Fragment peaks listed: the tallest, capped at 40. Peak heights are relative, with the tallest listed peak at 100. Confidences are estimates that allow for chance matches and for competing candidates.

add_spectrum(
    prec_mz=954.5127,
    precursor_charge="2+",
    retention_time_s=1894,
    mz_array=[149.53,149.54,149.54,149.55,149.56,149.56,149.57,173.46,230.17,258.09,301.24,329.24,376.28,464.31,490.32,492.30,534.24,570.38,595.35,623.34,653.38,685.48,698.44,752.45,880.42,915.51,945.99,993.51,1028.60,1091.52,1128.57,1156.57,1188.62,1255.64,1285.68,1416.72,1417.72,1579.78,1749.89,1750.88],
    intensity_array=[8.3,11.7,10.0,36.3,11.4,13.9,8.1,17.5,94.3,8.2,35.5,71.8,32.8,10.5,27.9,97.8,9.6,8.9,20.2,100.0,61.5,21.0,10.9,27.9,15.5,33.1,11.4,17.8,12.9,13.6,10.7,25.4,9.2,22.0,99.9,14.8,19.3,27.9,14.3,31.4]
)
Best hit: (+229.16)-VYMPC(+57.02)LYVYNK(+229.16) (99%)
Molecular formula: C84[13C]8H140N16[15N]2O21S2
Calculated monoisotopic mass: 1907.0091 Da
Intensity explained: 79%
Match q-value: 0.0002
Measured neutral mass: 1907.011 Da
Labelled peaks:
230.17: tag ion
258.09: internal PC(+57.02)
301.24: a1
329.24: b1
376.28: y1
464.31: a2
490.32: y2
492.30: b2
534.24: internal PC(+57.02)LY
595.35: a3
623.34: b3
653.38: y3
752.45: y4
880.42: b5
915.51: y5
993.51: b6
1028.60: y6
1156.57: b7
1188.62: y7
1255.64: b8
1285.68: y8
1416.72: y9
1417.72: y9 M+1
1579.78: y10

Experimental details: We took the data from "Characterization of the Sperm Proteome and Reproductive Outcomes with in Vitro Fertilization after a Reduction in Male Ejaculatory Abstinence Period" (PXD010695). The sample material stems from Homo sapiens. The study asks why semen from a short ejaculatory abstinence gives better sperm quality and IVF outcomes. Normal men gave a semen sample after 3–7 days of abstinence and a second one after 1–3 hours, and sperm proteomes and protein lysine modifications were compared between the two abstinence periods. Sample details: material: sperm from semen; clinical group: normal. The protease used was trypsin. How were the spectra acquired? On Orbitrap Fusion, using HCD.